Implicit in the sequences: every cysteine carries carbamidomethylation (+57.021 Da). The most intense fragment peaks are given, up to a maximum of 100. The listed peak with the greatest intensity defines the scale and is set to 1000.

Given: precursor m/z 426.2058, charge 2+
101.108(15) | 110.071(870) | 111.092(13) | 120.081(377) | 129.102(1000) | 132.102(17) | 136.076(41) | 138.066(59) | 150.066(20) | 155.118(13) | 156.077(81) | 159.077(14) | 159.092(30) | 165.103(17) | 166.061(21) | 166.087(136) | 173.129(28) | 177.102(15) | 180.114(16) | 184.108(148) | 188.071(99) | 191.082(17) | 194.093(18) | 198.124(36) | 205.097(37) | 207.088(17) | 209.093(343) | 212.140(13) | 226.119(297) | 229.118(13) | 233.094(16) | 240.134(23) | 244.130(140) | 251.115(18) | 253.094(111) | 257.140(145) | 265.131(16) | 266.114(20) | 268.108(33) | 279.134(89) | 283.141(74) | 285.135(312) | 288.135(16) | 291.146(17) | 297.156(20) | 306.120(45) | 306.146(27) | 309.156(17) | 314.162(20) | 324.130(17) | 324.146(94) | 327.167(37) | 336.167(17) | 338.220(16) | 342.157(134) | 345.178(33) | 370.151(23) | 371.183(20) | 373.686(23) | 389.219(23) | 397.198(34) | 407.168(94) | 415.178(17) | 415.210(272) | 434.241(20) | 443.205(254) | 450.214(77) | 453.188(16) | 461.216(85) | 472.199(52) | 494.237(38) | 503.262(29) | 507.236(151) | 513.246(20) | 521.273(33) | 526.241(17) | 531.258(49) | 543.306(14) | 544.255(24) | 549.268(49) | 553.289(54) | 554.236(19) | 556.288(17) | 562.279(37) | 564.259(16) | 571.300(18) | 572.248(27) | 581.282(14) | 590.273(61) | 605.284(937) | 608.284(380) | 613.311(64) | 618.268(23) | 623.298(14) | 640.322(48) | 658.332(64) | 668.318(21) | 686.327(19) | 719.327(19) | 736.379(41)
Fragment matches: y1 +F at 166.087, y3 +FH at 450.214, y4 +G at 507.236, y5 +T at 608.284, y6 +K at 736.379, b2 +DK at 244.130, b3 +T at 345.178, b5 +GF at 549.268, b6 +H at 686.327, y2-18 at 285.135, y5-18 at 590.273, b2-18 at 226.119, b3-18 at 327.167, b5-18 at 531.258, b6-18 at 668.318, a5 at 521.273, a6 at 658.332, internal TGF-18 at 288.135, internal TGF at 306.146, internal GFH at 342.157, internal KTGF at 434.241, internal TGFH at 443.205, Imm-K at 101.108, Imm-H at 110.071, Imm-F at 120.081
Candidate sequences:
- DKTGFHF (very strong)
PTMs: none
Formula: C40H54N10O11
Precursor mass error: -0.4 ppm
Matched intensity: 42%
Bonds covered: 6 of 6
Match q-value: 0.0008
Source protein: Chymotrypsinogen A (P00766)
Residues: 35-41
Taxon: Bos taurus
Peptide ends: one end was not made by the enzyme
Order not shown by the fragments: none

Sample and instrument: The specimen is from Caenorhabditis elegans. Experimental condition: strain: syp-4::ha(ie29); gfp::cosa-1(meIs8); genotype: HA-tagged SYP-4, GFP-tagged COSA-1; material: meiotic nuclei from germline; time: young adult (48 hours after L1); medium: peptone-enriched nematode growth medium with E. coli OP50; treatment: bait: anti-HA antibody (SYP-4::HA); extract: anti-HA immunoprecipitation, in-gel digestion. Cleavage enzyme: chymotrypsin.